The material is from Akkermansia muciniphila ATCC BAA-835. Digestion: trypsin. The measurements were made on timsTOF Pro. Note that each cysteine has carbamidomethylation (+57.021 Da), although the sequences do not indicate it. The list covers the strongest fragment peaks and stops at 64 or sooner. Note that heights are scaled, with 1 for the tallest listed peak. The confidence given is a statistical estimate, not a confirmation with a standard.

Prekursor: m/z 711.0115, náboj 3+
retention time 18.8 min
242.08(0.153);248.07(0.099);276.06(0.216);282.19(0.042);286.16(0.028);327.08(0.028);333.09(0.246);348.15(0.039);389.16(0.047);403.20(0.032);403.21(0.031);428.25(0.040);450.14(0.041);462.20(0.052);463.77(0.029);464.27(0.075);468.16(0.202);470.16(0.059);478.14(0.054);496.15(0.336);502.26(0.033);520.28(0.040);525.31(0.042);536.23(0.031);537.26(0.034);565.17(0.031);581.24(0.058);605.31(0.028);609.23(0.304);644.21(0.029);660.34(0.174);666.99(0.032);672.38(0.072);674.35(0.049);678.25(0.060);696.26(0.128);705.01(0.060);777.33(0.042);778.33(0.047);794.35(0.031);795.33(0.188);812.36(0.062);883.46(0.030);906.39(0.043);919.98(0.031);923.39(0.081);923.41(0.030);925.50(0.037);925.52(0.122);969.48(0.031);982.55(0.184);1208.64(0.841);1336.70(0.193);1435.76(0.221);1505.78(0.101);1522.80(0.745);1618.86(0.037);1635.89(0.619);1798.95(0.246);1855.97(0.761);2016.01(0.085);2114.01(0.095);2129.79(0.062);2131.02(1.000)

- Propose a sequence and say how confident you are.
  DCGYLSVQPEGPGVFHLQK - confident

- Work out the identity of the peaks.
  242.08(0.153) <none>;248.07(0.099) <a2>;276.06(0.216) <b2>;282.19(0.042) <none>;286.16(0.028) <none>;327.08(0.028) <none>;333.09(0.246) <b3>;348.15(0.039) <none>;389.16(0.047) <none>;403.20(0.032) <none>;403.21(0.031) <none>;428.25(0.040) <LSVQ internal>;450.14(0.041) <none>;462.20(0.052) <none>;463.77(0.029) <none>;464.27(0.075) <none>;468.16(0.202) <a4>;470.16(0.059) <none>;478.14(0.054) <b4-H2O>;496.15(0.336) <b4>;502.26(0.033) <none>;520.28(0.040) <none>;525.31(0.042) <y4>;536.23(0.031) <none>;537.26(0.034) <none>;565.17(0.031) <none>;581.24(0.058) <a5>;605.31(0.028) <none>;609.23(0.304) <b5>;644.21(0.029) <none>;660.34(0.174) <y12-NH3++>;666.99(0.032) <none>;672.38(0.072) <y5>;674.35(0.049) <none>;678.25(0.060) <b6-H2O>;696.26(0.128) <b6>;705.01(0.060) <precursor-H2O+++>;777.33(0.042) <b7-H2O>;778.33(0.047) <none>;794.35(0.031) <none>;795.33(0.188) <b7>;812.36(0.062) <none>;883.46(0.030) <none>;906.39(0.043) <none>;919.98(0.031) <y17-NH3++>;923.39(0.081) <b8>;923.41(0.030) <none>;925.50(0.037) <none>;925.52(0.122) <y8>;969.48(0.031) <none>;982.55(0.184) <y9>;1208.64(0.841) <y11>;1336.70(0.193) <y12>;1435.76(0.221) <y13>;1505.78(0.101) <y14-NH3>;1522.80(0.745) <y14>;1618.86(0.037) <y15-NH3>;1635.89(0.619) <y15>;1798.95(0.246) <y16>;1855.97(0.761) <y17>;2016.01(0.085) <y18>;2114.01(0.095) <none>;2129.79(0.062) <none>;2131.02(1.000) <precursor>